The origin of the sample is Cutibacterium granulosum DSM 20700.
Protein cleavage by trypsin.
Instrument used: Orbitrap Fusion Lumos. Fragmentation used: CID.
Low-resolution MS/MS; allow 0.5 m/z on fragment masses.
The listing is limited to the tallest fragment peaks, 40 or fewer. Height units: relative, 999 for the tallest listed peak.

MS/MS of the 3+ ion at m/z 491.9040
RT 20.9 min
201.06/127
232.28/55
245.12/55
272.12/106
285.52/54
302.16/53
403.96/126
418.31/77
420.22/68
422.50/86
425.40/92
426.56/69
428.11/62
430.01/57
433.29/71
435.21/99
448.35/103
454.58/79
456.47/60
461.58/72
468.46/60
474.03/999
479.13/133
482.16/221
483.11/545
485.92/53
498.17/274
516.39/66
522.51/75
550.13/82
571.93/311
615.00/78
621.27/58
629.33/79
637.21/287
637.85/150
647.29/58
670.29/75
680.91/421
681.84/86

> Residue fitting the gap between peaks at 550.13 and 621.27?
Spacing 71.14 -> alanine (A), residue mass 71.04.

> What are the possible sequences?
ISMM[+15.9949]AAANSTHAPR
Est. probability: 90%
Runners-up: ISM[+15.9949]MAAANSTHAPR (5%)

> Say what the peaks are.
272.12 -> y2 +PR, 571.93 -> y11++, 637.21 -> y12++ +M, 425.40 -> y12+++, 680.91 -> y13++ +S, 201.06 -> b2 +IS, 479.13 -> b4 +MM[+15.9949], 550.13 -> b5 +A, 621.27 -> b6 +A, 403.96 -> b8++ +AN, 498.17 -> y10++ or b10++

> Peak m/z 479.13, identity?
m/z 479.13, ion b4, the first 4 residues (ISMM), charge 1+.

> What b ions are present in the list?
b2, b4, b5, b6 and b8.

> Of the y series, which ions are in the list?
y2, y11, y12 and y13.